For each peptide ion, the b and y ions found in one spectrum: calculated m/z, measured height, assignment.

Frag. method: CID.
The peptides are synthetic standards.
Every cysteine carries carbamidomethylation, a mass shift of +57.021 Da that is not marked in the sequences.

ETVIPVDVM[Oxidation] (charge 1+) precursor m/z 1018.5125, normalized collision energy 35
```
380.149, 20 = y3
443.250, 30 = b4
540.303, 30 = b5
576.270, 999 = y5
639.371, 50 = b6
689.354, 120 = y6
754.398, 50 = b7
788.422, 20 = y7
853.467, 140 = b8
```

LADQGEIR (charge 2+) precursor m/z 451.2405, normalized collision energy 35
```
175.119, 60 = y1
185.128, 330 = b2
288.203, 200 = y2
300.155, 150 = b3
359.180, 170 = y6^2
394.698, 50 = y7^2
417.246, 50 = y3
428.214, 160 = b4
474.267, 440 = y4
485.235, 20 = b5
602.326, 230 = y5
614.278, 60 = b6
717.353, 999 = y6
727.362, 40 = b7
788.390, 180 = y7
```

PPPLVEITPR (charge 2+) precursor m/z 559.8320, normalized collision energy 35
```
195.113, 30 = b2
272.172, 20 = y2
357.711, 20 = y6^2
373.219, 20 = y3
405.250, 20 = b4
462.779, 280 = y8^2
486.303, 80 = y4
504.318, 60 = b5
511.306, 999 = y9^2
615.346, 90 = y5
633.361, 40 = b6
714.414, 110 = y6
746.445, 30 = b7
827.499, 20 = y7
847.492, 10 = b8
924.551, 250 = y8
1021.604, 30 = y9
```

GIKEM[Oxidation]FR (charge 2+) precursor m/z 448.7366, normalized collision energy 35
```
171.113, 40 = b2
175.119, 40 = y1
299.208, 30 = b3
322.187, 40 = y2
363.684, 999 = y5^2
420.226, 120 = y6^2
428.250, 80 = b4
469.223, 120 = y3
575.286, 20 = b5
598.265, 509 = y4
722.354, 30 = b6
726.360, 220 = y5
```

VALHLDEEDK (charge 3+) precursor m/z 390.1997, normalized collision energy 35
```
147.113, 40 = y1
171.113, 130 = b2
262.140, 110 = y2
267.674, 10 = b5^2
318.130, 10 = y5^2
325.187, 30 = b6^2
374.672, 50 = y6^2
421.256, 30 = b4
443.201, 100 = y7^2
454.230, 60 = b8^2
499.743, 889 = y8^2
511.743, 30 = b9^2
520.225, 50 = y4
535.262, 999 = y9^2
635.252, 40 = y5
748.336, 60 = y6
778.409, 10 = b7
```

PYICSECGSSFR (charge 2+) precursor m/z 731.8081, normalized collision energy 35
```
261.123, 390 = b2
322.187, 40 = y2
374.207, 190 = b3
409.219, 100 = y3
421.677, 60 = y7^2
496.251, 70 = y4
534.238, 140 = b4
545.208, 60 = y9^2
553.273, 200 = y5
601.750, 150 = y10^2
621.270, 40 = b5
683.282, 40 = y11^2
713.304, 350 = y6
750.313, 60 = b6
842.346, 180 = y7
910.343, 70 = b7
929.378, 569 = y8
967.365, 10 = b8
1054.397, 40 = b9
1089.409, 999 = y9
1141.429, 10 = b10
1202.493, 699 = y10
1288.497, 20 = b11
1365.556, 60 = y11
```

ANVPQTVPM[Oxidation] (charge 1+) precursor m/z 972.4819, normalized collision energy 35
```
611.315, 30 = b6
688.333, 120 = y6
710.383, 999 = b7
787.402, 10 = y7
```

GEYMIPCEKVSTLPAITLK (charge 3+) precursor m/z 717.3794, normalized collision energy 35
```
321.713, 20 = y6^2
350.135, 60 = b3
361.245, 20 = y3
378.255, 10 = y7^2
472.295, 30 = y9^2
474.329, 20 = y4
481.175, 90 = b4
545.366, 10 = y5
554.744, 30 = b9^2
585.876, 40 = y11^2
594.259, 340 = b5
604.278, 260 = b10^2
642.419, 759 = y6
647.794, 110 = b11^2
650.398, 50 = y12^2
691.312, 70 = b6
698.318, 260 = b12^2
730.413, 30 = y13^2
754.860, 360 = b13^2
755.503, 480 = y7
778.939, 999 = y14^2
803.386, 20 = b14^2
835.482, 380 = y15^2
838.905, 20 = b15^2
851.343, 20 = b7
856.550, 150 = y8
895.447, 40 = b16^2
901.002, 330 = y16^2
943.582, 200 = y9
945.971, 50 = b17^2
980.385, 30 = b8
982.533, 350 = y17^2
1002.513, 50 = b18^2
1042.651, 30 = y10
1047.055, 10 = y18^2
1108.480, 30 = b9
1207.549, 30 = b10
```

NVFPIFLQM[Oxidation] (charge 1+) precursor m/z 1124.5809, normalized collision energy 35
```
361.187, 30 = b3
407.196, 40 = y3
458.240, 20 = b4
554.264, 240 = y4
571.324, 40 = b5
667.348, 50 = y5
718.392, 160 = b6
764.401, 999 = y6
831.476, 320 = b7
911.470, 460 = y7
959.535, 360 = b8
1010.538, 20 = y8
```

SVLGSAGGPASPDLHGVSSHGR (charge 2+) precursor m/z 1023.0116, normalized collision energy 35
```
369.199, 30 = y3
456.231, 60 = y4
543.263, 170 = y5
581.292, 30 = y11^2
624.808, 20 = y12^2
629.325, 20 = b8
642.332, 50 = y6
699.353, 420 = y7
708.853, 70 = y14^2
737.363, 70 = y15^2
765.874, 150 = y16^2
797.415, 40 = b10
801.393, 90 = y17^2
836.412, 390 = y8
838.916, 20 = b19^2
844.909, 80 = y18^2
873.419, 200 = y19^2
884.447, 90 = b11
929.961, 320 = y20^2
949.496, 729 = y9
979.496, 20 = y21^2
981.500, 20 = b12
1064.523, 40 = y10
1096.527, 140 = b13
1161.576, 999 = y11
1209.611, 40 = b14
1248.608, 330 = y12
1319.645, 30 = y13
1346.670, 280 = b15
1403.691, 40 = b16
1416.698, 370 = y14
1473.719, 170 = y15
1502.760, 220 = b17
1530.741, 270 = y16
1589.792, 50 = b18
1601.778, 50 = y17
1676.824, 20 = b19
1745.831, 30 = y19
1813.883, 80 = b20
1870.904, 40 = b21
```

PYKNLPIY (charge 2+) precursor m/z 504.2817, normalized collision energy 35
```
182.081, 102 = y1
261.123, 61 = b2
295.165, 41 = y2
357.203, 153 = b6^2
389.218, 51 = b3
392.218, 296 = y3
413.745, 999 = b7^2
616.345, 377 = b5
713.398, 82 = b6
747.440, 265 = y6
826.482, 265 = b7
910.503, 143 = y7
```